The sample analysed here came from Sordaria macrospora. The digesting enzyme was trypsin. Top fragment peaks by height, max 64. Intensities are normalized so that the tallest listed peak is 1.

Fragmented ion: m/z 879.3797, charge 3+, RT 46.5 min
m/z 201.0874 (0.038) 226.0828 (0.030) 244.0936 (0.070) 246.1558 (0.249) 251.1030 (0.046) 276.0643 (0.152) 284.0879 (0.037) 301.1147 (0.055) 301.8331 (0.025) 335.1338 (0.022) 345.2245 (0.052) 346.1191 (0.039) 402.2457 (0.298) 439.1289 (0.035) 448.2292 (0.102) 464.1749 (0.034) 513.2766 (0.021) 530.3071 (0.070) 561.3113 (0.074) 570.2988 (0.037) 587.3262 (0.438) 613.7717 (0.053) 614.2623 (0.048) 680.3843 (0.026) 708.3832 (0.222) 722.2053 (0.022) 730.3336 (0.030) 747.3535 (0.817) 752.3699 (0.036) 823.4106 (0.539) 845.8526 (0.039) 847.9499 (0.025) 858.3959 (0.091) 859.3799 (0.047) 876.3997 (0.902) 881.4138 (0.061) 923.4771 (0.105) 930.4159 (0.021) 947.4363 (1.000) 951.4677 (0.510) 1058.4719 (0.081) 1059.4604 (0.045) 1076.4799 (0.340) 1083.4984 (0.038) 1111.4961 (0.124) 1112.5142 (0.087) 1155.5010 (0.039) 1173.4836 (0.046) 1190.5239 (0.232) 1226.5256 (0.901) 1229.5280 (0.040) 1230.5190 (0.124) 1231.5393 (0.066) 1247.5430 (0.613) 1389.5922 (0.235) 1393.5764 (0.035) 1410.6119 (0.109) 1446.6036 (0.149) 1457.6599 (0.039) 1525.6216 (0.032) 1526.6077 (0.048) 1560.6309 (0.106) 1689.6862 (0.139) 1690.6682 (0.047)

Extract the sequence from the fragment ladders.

Given a precursor m/z of 879.3797 and a charge of 3+, the neutral mass equals 2635.117 Da.

y ladder (C-terminus first), start = water + proton (19.018):
y2 246.1558: +227.1380 = a gap that could be A + R, or L/I + N, or Q + V
y3 345.2245: +99.0687 = V
y4 402.2457: +57.0212 = G
y5 530.3071: +128.0614 = Q
y6 587.3262: +57.0191 = G
y7 747.3535: +160.0273 = C(+57.02)
y8 876.3997: +129.0462 = E
y9 947.4363: +71.0366 = A
y10 1076.4799: +129.0436 = E
y11 1190.5239: +114.0440 = N
y12 1247.5430: +57.0191 = G
y13 1410.6119: +163.0689 = Y
y14 1525.6216: +115.0097 = D
Intact peptide (MH+) less the final y ion: 1110.50 = a stretch that the mass alone does not identify

b ladder, read from the N-terminal end, beginning with a proton (1.007):
b 448.2292: +447.2219 = a stretch that the mass alone does not identify
b 561.3113: +113.0821 = L/I
b 708.3832: +147.0719 = F
b 823.4106: +115.0274 = D
b 951.4677: +128.0571 = a gap that could be Q, or A + G
b 1111.4961: +160.0284 = C(+57.02)
b 1226.5256: +115.0295 = D
b 1389.5922: +163.0666 = Y
b 1446.6036: +57.0114 = G
b 1689.6862: +243.0826 = a gap that could be D + Q, or E + N, or G + W

Combined: {447.2219}LFD{128.0571}C(+57.02)DYGNEAEC(+57.02)GQGV{227.1380}. These steps give only the mass of each gap. I and L are not distinguished.

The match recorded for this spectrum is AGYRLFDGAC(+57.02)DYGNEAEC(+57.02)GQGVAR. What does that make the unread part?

- AGYR: calculated 447.223, observed 447.2219
- GA: calculated 128.059, observed 128.0571
- AR: calculated 227.138, observed 227.1380
Whole peptide: calculated 2635.118 Da, measured 2635.117.

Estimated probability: 0.99
Interpreted peaks: 201.0874: internal EA | 226.0828: internal NE-H2O | 244.0936: internal NE | 246.1558: y2 | 276.0643: internal C(+57.02)D | 301.1147: internal GNE | 335.1338: internal YGN | 345.2245: y3 | 346.1191: internal C(+57.02)GQ | 402.2457: y4 | 439.1289: internal C(+57.02)DY | 448.2292: b4 | 464.1749: internal YGNE | 513.2766: y5-NH3 | 530.3071: y5 | 561.3113: b5 | 570.2988: y6-NH3 | 587.3262: y6 | 613.7717: b11++ | 680.3843: a6 | 708.3832: b6 | 730.3336: y7-NH3 | 747.3535: y7 | 823.4106: b7 | 858.3959: y8-H2O | 859.3799: y8-NH3 | 876.3997: y8 | 923.4771: a9 | 930.4159: y9-NH3 | 947.4363: y9 | 951.4677: b9 | 1058.4719: y10-H2O | 1059.4604: y10-NH3 | 1076.4799: y10 | 1083.4984: a10 | 1111.4961: b10 | 1173.4836: y11-NH3 | 1190.5239: y11 | 1226.5256: b11 | 1229.5280: y12-H2O | 1230.5190: y12-NH3 | 1247.5430: y12 | 1389.5922: b12 | 1393.5764: y13-NH3 | 1410.6119: y13 | 1446.6036: b13 | 1525.6216: y14 | 1689.6862: b15